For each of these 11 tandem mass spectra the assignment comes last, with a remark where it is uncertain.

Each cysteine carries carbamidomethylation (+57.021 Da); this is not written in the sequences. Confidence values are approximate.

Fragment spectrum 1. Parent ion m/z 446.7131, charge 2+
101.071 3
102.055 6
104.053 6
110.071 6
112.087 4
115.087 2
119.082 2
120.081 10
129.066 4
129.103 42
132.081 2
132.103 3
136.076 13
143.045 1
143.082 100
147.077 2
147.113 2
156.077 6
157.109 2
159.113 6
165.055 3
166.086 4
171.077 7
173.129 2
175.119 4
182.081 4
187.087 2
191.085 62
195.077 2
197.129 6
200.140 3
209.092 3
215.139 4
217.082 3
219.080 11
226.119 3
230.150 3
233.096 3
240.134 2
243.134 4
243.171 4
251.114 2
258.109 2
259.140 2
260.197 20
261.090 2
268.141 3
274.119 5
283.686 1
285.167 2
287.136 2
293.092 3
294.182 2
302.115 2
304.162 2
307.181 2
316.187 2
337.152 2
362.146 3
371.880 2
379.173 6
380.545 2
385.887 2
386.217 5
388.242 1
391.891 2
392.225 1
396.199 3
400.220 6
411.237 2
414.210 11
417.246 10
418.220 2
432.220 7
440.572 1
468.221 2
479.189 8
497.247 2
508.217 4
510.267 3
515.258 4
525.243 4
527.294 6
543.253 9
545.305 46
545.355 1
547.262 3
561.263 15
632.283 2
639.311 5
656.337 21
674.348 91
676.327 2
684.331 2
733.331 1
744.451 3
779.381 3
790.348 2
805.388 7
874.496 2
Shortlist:
  SMEQREL (confident)
Matched peaks: 101.071 imm. Q | 102.055 imm. E | 104.053 imm. M | 112.087 imm. R-NH3 | 132.103 y1 | 191.085 a2 | 219.080 b2 | 243.134 y2-H2O | 396.199 int(EQR-H2O) | 400.220 y3-NH3 | 414.210 int(EQR) | 417.246 y3 | 527.294 y4-H2O | 543.253 int(EQRE) | 545.305 y4 | 632.283 b5 | 656.337 y5-H2O | 674.348 y5 | 805.388 y6

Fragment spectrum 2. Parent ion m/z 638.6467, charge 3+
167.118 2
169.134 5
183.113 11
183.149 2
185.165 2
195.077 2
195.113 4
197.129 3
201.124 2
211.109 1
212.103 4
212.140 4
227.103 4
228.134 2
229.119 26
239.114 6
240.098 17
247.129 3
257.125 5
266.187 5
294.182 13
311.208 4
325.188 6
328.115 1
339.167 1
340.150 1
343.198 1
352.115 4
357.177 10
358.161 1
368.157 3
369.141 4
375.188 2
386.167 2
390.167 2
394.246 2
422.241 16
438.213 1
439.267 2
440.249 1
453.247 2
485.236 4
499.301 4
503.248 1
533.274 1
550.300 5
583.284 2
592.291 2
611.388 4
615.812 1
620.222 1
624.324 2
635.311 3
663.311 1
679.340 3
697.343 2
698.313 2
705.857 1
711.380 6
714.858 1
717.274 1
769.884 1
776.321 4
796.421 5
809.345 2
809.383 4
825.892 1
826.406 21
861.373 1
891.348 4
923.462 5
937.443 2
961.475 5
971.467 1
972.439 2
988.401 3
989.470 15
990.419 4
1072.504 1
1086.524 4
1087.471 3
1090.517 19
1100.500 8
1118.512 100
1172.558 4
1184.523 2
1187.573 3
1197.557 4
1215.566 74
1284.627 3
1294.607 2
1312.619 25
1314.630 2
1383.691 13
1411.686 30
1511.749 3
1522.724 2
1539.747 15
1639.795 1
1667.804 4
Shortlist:
  KVDRPDDYEPPVQQEV (confident)
Matched peaks: 167.118 int(PP-CO) | 169.134 int(PV-CO) | 195.113 int(PP) | 197.129 int(PV) | 227.103 int(EP) | 228.134 int(VQ) | 229.119 y2-H2O | 247.129 y2 | 257.125 int(QQ) | 294.182 int(PPV) | 325.188 b3-H2O | 328.115 int(PDD) | 343.198 b3 | 357.177 y3-H2O | 358.161 y3-NH3 | 368.157 int(QQE-H2O) | 375.188 y3 | 386.167 int(QQE) | 390.167 int(YEP) | 422.241 int(PPVQ) | 453.247 int(PVQQ) | 485.236 y4-H2O | 499.301 b4 | 503.248 y4 | 550.300 int(PPVQQ) | 620.222 int(PDDYE) | 679.340 int(PPVQQE) | 697.343 b12-H2O(2+) | 711.380 b6 | 717.274 int(PDDYEP) | 796.421 y7 | 809.383 b7-NH3 | 825.892 b14-NH3(2+) | 826.406 b7 | 961.475 a8 | 971.467 b8-H2O | 972.439 b8-NH3 | 989.470 b8 | 1090.517 a9 | 1100.500 b9-H2O | 1118.512 b9 | 1187.573 a10 | 1197.557 b10-H2O | 1215.566 b10 | 1284.627 a11 | 1294.607 b11-H2O | 1312.619 b11 | 1383.691 a12 | 1411.686 b12 | 1511.749 a13 | 1522.724 b13-NH3 | 1539.747 b13 | 1667.804 b14

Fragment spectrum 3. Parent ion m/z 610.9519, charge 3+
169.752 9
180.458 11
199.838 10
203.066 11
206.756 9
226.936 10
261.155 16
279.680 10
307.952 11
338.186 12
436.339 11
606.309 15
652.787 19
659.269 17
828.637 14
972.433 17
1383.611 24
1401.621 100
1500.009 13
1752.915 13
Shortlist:
  SDVKPGTSSGGDHGCKGGK (fairly confident)
Matched peaks: 203.066 b2 | 261.155 y3 | 606.309 y6 | 652.787 y14(2+) | 972.433 y10 | 1383.611 y15-H2O | 1401.621 y15

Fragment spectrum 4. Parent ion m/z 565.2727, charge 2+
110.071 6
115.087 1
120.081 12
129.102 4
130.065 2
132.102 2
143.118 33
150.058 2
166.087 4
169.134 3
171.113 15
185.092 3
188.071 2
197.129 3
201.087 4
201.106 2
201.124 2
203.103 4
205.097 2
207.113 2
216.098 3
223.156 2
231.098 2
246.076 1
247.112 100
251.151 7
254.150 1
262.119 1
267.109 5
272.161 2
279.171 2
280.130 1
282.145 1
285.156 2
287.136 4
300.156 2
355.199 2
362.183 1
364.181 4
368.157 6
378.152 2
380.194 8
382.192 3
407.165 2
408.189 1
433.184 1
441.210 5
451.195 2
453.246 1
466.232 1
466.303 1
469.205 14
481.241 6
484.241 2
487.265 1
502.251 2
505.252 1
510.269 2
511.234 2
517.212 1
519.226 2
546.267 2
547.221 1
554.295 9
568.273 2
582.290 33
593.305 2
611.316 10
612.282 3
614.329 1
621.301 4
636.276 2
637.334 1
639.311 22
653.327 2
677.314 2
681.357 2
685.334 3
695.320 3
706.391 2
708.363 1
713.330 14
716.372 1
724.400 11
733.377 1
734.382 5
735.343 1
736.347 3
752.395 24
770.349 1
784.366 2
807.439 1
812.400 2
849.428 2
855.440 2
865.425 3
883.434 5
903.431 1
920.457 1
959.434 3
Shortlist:
  AVTTEHLMPM (confident)
Matched peaks: 110.071 imm. H | 143.118 a2 | 150.058 y1 | 171.113 b2 | 185.092 int(TT-H2O) | 201.124 int(VT) | 203.103 int(TT) | 223.156 int(HL-CO) | 231.098 int(TE) | 247.112 y2 | 251.151 int(HL) | 254.150 b3-H2O | 267.109 int(EH) | 272.161 b3 | 355.199 b4-H2O | 362.183 int(EHL-H2O) | 368.157 int(TEH) | 378.152 y3 | 380.194 int(EHL) | 382.192 int(HLM) | 469.205 int(TTEH) | 481.241 int(TEHL) | 484.241 b5-H2O | 502.251 b5 | 511.234 int(EHLM) | 611.316 a6 | 621.301 b6-H2O | 639.311 b6 | 724.400 a7 | 734.382 b7-H2O | 752.395 b7 | 855.440 a8 | 865.425 b8-H2O | 883.434 b8 | 959.434 y8

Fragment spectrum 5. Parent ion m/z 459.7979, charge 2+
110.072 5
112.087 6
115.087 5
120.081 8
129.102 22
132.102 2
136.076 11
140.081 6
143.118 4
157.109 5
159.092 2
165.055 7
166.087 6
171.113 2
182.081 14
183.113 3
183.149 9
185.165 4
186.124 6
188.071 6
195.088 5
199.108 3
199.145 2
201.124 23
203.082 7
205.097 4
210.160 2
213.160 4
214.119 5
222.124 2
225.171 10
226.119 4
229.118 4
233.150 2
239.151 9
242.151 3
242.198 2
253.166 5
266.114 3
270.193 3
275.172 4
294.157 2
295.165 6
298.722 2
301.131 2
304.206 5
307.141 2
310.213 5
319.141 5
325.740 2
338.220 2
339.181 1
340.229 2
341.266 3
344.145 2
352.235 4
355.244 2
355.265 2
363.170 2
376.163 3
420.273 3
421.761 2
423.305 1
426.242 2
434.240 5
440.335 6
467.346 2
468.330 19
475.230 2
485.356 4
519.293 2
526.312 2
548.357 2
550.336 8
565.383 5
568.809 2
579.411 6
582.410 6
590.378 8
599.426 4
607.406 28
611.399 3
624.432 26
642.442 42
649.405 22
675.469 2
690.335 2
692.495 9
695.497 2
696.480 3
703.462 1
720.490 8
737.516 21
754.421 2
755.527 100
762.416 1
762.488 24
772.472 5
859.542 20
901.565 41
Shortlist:
  RLVVRLY (confident)
Matched peaks: 112.087 imm. R-NH3 | 136.076 imm. Y | 182.081 y1 | 242.198 a2 | 253.166 b2-NH3 | 270.193 b2 | 295.165 y2 | 304.206 b5-NH3(2+) | 341.266 a3 | 352.235 b3-NH3 | 355.244 int(VVR) | 434.240 y3-NH3 | 440.335 a4 | 468.330 b4 | 550.336 y4 | 607.406 b5-NH3 | 624.432 b5 | 649.405 y5 | 720.490 b6-NH3 | 737.516 b6 | 762.488 y6

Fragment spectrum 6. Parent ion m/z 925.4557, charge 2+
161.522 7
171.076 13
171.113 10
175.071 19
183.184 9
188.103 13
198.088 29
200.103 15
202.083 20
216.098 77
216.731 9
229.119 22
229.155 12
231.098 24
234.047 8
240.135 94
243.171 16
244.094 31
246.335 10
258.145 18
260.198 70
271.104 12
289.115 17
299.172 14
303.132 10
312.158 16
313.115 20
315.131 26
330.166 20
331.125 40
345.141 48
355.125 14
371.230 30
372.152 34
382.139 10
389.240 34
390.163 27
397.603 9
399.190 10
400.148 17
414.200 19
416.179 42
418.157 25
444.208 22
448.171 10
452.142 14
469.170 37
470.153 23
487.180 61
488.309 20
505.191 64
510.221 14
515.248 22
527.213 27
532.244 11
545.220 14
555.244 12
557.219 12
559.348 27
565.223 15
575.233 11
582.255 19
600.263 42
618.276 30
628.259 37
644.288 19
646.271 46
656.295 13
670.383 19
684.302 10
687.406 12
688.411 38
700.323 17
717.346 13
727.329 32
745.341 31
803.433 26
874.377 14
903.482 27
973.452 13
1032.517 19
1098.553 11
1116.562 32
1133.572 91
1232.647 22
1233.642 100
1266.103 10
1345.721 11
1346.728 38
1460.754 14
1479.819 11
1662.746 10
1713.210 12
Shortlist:
  SSNTDLVTETDQAVEKL (confident)
Matched peaks: 175.071 b2 | 243.171 y2-NH3 | 260.198 y2 | 271.104 b3-H2O | 289.115 b3 | 299.172 int(QAV) | 303.132 int(SNT) | 312.158 int(TDL-H2O) | 313.115 int(NTD-H2O) | 315.131 int(DQA) | 330.166 int(TDL) | 331.125 int(NTD) | 345.141 int(TDQ) | 371.230 y3-H2O | 372.152 b4-H2O | 389.240 y3 | 390.163 b4 | 414.200 int(DQAV) | 416.179 int(TDQA) | 418.157 int(SNTD) | 444.208 int(NTDL) | 487.180 b5-H2O | 488.309 y4 | 505.191 b5 | 559.348 y5 | 600.263 b6-H2O | 618.276 b6 | 670.383 y6-NH3 | 687.406 y6 | 700.323 b7-NH3 | 717.346 b7 | 903.482 y8 | 1032.517 y9 | 1133.572 y10 | 1232.647 y11 | 1345.721 y12 | 1460.754 y13

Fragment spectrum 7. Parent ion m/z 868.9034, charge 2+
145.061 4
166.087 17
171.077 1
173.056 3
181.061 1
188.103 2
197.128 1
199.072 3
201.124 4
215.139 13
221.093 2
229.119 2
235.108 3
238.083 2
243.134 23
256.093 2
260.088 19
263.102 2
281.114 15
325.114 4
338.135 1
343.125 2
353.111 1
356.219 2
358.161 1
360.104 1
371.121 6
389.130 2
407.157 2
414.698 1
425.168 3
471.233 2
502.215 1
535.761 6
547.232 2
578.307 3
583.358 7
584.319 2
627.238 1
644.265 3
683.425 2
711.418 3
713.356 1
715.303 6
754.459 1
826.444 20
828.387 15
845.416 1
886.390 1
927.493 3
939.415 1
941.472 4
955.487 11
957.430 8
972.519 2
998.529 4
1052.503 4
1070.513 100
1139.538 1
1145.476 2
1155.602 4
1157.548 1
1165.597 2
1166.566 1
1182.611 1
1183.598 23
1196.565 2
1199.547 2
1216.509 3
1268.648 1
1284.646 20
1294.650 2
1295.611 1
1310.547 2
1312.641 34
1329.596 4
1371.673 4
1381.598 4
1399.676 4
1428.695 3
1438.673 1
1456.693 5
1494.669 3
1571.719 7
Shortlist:
  LEIARQDEDLESGDF (confident)
Matched peaks: 145.061 int(SG) | 166.087 y1 | 173.056 int(GD) | 201.124 int(DL-CO) | 215.139 a2 | 229.119 int(DL) | 243.134 b2 | 260.088 int(SGD) | 263.102 y2-H2O | 281.114 y2 | 338.135 y3 | 356.219 b3 | 358.161 int(EDL) | 360.104 int(DED) | 389.130 int(ESGD) | 407.157 y4-H2O | 425.168 y4 | 471.233 int(ARQD) | 535.761 b9(2+) | 583.358 b5 | 683.425 a6 | 711.418 b6 | 826.444 b7 | 927.493 a8 | 955.487 b8 | 1052.503 b9-H2O | 1070.513 b9 | 1155.602 a10 | 1165.597 b10-H2O | 1166.566 b10-NH3 | 1183.598 b10 | 1284.646 a11 | 1295.611 b11-NH3 | 1310.547 y11 | 1312.641 b11 | 1371.673 a12 | 1381.598 y12 | 1399.676 b12 | 1428.695 a13 | 1438.673 b13-H2O | 1456.693 b13 | 1494.669 y13 | 1571.719 b14

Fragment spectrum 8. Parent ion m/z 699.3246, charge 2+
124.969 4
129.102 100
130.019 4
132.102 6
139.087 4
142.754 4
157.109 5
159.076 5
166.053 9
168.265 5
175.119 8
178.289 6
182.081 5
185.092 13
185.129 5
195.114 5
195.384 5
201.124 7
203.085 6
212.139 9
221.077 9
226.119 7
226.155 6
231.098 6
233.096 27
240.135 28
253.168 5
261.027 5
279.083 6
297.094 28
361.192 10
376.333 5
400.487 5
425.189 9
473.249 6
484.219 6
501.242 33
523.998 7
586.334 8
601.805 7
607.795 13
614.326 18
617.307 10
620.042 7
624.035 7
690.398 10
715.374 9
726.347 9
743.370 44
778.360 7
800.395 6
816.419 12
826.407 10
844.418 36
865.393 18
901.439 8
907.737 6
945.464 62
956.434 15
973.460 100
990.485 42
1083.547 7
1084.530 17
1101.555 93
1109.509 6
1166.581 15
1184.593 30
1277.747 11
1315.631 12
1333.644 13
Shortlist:
  RNTEIETEKM[Oxidation]M (tentative)
  RNTEIETEKMM[Oxidation] (tentative)
Matched peaks, assuming the first: 233.096 y2-CH4SO | 279.083 y2-H2O | 297.094 y2 | 361.192 y3-CH4SO | 425.189 y3 | 473.249 a4 | 484.219 b4-NH3 | 501.242 b4 | 586.334 a5 | 614.326 b5 | 715.374 a6 | 726.347 b6-NH3 | 743.370 b6 | 816.419 a7 | 826.407 b7-H2O | 844.418 b7 | 945.464 a8 | 956.434 b8-NH3 | 973.460 b8 | 1083.547 b9-H2O | 1084.530 b9-NH3 | 1101.555 b9 | 1184.593 b10-CH4SO

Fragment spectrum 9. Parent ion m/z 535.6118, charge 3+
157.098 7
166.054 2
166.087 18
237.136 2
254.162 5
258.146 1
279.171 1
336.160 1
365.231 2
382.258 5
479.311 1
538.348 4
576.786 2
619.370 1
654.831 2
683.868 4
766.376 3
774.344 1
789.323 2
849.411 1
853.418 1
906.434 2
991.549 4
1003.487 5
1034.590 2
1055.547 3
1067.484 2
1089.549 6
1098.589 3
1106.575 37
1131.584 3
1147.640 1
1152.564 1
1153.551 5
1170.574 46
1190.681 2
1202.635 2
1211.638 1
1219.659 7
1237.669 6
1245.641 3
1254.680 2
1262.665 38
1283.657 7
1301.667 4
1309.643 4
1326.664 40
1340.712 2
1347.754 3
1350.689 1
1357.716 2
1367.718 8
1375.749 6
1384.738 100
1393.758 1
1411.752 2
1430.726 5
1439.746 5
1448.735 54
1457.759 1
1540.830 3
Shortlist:
  GVPRKPGM[Oxidation]TRDDLF (fairly confident)
Matched peaks: 157.098 b2 | 166.087 y1 | 279.171 y2 | 382.258 int(PRK) | 479.311 int(PRKP) | 538.348 b5 | 654.831 b12-H2O(2+) | 766.376 y6 | 849.411 y7-CH4SO | 906.434 y8-CH4SO | 1003.487 y9-CH4SO | 1067.484 y9 | 1131.584 y10-CH4SO | 1147.640 b11-CH4SO | 1211.638 b11 | 1262.665 b12-CH4SO | 1309.643 b12-NH3 | 1326.664 b12 | 1375.749 b13-CH4SO | 1384.738 y12-CH4SO | 1411.752 a13 | 1430.726 y12-H2O | 1439.746 b13 | 1448.735 y12

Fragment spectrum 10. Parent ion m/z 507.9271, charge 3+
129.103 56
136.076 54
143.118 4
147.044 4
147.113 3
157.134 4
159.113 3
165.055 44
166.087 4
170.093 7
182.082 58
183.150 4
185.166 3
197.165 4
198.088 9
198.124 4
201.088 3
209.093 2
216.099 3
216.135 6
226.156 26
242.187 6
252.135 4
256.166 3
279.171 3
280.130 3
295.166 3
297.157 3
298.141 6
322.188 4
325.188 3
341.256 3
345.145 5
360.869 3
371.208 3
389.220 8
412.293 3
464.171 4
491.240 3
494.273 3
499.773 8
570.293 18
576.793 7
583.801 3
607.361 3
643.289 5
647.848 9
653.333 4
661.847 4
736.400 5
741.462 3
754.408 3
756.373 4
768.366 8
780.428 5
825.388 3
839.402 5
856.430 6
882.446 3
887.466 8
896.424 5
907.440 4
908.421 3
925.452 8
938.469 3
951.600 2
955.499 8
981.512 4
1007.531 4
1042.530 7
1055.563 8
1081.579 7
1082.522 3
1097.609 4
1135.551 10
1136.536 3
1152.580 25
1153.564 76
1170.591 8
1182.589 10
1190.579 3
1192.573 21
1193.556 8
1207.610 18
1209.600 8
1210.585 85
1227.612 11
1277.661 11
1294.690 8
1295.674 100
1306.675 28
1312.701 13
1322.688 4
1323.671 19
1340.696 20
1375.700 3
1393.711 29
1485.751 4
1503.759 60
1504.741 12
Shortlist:
  QSVAERDRLDGLY (confident)
Matched peaks: 136.076 imm. Y | 182.082 y1 | 198.088 b2-H2O | 201.088 int(AE) | 216.099 b2 | 295.166 y2 | 297.157 b3-H2O | 298.141 b3-NH3 | 576.793 b10-H2O(2+) | 653.333 b6-H2O | 661.847 b12-H2O(2+) | 736.400 y6 | 768.366 b7-H2O | 925.452 b8-NH3 | 1007.531 y8 | 1055.563 b9 | 1152.580 b10-H2O | 1153.564 b10-NH3 | 1170.591 b10 | 1190.579 y10-NH3 | 1207.610 y10 | 1209.600 b11-H2O | 1210.585 b11-NH3 | 1227.612 b11 | 1306.675 y11 | 1312.701 a12 | 1322.688 b12-H2O | 1323.671 b12-NH3 | 1340.696 b12 | 1375.700 y12-H2O | 1393.711 y12

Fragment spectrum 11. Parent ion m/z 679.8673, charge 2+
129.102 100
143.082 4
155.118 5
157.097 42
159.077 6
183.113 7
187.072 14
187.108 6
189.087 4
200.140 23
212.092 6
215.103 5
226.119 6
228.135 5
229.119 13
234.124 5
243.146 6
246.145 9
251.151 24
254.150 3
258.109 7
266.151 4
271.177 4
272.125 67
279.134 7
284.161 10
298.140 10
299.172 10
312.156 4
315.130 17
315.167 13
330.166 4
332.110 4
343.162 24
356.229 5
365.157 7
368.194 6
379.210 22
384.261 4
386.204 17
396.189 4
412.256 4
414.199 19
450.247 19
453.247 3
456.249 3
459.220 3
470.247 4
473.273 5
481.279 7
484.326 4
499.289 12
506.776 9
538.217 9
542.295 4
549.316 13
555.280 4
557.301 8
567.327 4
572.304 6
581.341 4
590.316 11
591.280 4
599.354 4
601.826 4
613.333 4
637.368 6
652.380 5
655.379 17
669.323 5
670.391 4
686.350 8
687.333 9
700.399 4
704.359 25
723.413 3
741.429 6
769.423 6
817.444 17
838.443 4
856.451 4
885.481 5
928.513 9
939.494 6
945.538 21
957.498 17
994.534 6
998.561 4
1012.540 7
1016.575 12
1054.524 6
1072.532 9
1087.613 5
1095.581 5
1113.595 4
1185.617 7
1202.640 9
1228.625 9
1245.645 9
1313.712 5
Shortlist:
  GVDAAKINKDTNL (confident)
Matched peaks: 129.102 a2 | 143.082 int(AA) | 157.097 b2 | 159.077 int(DA-CO) | 187.072 int(DA) | 187.108 int(VD-CO) | 200.140 int(AK) | 215.103 int(VD) | 228.135 y2-H2O | 229.119 y2-NH3 | 243.146 int(NK) | 246.145 y2 | 258.109 int(DAA) | 271.177 int(AAK) | 272.125 b3 | 315.167 a4 | 330.166 y3-NH3 | 343.162 b4 | 356.229 int(KIN) | 384.261 int(AAKI) | 386.204 a5 | 396.189 b5-H2O | 414.199 b5 | 459.220 int(NKDT) | 473.273 y8(2+) | 484.326 int(KINK) | 506.776 b10(2+) | 542.295 b6 | 557.301 b11(2+) | 572.304 y5-H2O | 590.316 y5 | 601.826 y11(2+) | 637.368 b7-H2O | 655.379 b7 | 686.350 y6-H2O | 687.333 y6-NH3 | 704.359 y6 | 741.429 a8 | 769.423 b8 | 817.444 y7 | 928.513 y8-NH3 | 945.538 y8 | 994.534 b10-H2O | 998.561 y9-H2O | 1012.540 b10 | 1016.575 y9 | 1087.613 y10 | 1095.581 b11-H2O | 1113.595 b11 | 1185.617 y11-NH3 | 1202.640 y11

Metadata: The biological material was derived from Caenorhabditis elegans. The proteins underwent chymotrypsin digestion.